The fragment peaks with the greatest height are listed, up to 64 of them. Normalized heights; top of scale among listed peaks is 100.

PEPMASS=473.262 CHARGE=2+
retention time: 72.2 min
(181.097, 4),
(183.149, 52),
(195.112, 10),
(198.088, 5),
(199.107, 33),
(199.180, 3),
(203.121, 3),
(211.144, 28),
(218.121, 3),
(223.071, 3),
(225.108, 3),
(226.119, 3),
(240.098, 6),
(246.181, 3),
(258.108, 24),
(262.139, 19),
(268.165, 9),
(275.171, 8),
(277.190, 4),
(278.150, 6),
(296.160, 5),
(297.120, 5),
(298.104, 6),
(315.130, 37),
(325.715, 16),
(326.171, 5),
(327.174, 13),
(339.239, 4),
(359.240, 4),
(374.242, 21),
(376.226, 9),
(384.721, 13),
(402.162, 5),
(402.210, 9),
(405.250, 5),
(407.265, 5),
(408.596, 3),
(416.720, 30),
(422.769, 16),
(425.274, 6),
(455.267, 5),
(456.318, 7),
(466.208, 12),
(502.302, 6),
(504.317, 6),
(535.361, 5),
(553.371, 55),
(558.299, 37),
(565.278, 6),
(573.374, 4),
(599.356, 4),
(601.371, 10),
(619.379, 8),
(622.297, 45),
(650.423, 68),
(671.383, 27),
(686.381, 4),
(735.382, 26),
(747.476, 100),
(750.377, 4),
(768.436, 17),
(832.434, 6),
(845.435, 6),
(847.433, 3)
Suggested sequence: IPLGVGSM[Oxidation]R (near certain, 99%)
Mods: oxidation on M8 | Elemental formula: C40H72N12O12S | Theoretical neutral mass: 944.5113 Da | Backbone bonds with an ion: 5 of 8 | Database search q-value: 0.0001 | Protein match: Isopentenyl-diphosphate delta-isomerase (fni, Q8KFR5) | Protein positions: 95-103 | Neutral mass: 944.509 Da | Residues the ladder does not order: G6-R9
Ion assignments: 466.21 = y4; 565.28 = y5 +V; 622.30 = y6 +G; 735.38 = y7 +L; 832.43 = y8 +P; 416.72 = y8(2+); 211.14 = b2 +IP; 402.21 = y4-64; 558.30 = y6-64; 671.38 = y7-64; 768.44 = y8-64; 384.72 = y8-64(2+); 183.15 = a2; 268.17 = int(PLG)
Probable second peptide in the scan: TPPPPPLVK (2+), giving 199.11 = b2; 246.18 = y2; 296.16 = b3; 456.32 = y4; 553.37 = y5; 650.42 = y6; 747.48 = y7

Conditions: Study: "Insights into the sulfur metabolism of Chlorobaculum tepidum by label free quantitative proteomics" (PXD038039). The biological source of the sample is Chlorobaculum tepidum TLS. Sample conditions: material: whole cell lysate; time: 40 hours post incubation. The sample was digested using trypsin. Ion dissociation was performed by HCD.